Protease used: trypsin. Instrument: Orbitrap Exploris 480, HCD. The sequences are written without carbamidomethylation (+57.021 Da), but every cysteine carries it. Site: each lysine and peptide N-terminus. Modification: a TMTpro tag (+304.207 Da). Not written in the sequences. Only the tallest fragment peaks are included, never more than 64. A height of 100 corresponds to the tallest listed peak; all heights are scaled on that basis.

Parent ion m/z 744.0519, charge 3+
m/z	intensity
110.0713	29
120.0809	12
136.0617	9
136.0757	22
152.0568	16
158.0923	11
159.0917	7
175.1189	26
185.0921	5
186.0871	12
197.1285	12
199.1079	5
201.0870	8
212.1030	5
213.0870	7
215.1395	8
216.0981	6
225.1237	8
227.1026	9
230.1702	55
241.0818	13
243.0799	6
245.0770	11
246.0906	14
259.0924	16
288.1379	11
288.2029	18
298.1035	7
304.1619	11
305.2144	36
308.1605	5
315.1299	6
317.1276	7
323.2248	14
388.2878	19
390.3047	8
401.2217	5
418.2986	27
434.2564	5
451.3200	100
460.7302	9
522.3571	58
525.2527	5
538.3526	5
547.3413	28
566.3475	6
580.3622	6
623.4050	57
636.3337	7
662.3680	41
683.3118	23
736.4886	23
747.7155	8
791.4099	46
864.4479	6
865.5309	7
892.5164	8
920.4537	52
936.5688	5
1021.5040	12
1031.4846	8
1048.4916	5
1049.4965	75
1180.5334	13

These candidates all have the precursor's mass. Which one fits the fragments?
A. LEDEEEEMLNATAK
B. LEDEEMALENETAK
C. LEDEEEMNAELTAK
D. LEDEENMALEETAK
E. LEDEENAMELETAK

The peptide is LEDEEEMNAELTAK (C). A count of matched b and y ions gives 9 for A, 8 for B, 13 for C, 8 for D and 9 for E.

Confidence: 0.99
Labelled peaks:
158.0923 NA-28 internal
186.0871 NA internal
197.1285 LT-18 internal
201.0870 AE internal
215.1395 LT internal
241.0818 EE-18 internal
245.0770 ED internal
246.0906 MN internal
259.0924 EE internal
305.2144 tag ion
315.1299 NAE internal
317.1276 MNA internal
390.3047 a1
418.2986 b1
451.3200 y1
522.3571 y2
547.3413 b2
623.4050 y3
662.3680 b3
736.4886 y4
791.4099 b4
865.5309 y5
920.4537 b5
936.5688 y6
1021.5040 a6
1031.4846 b6-18
1049.4965 b6
1180.5334 b7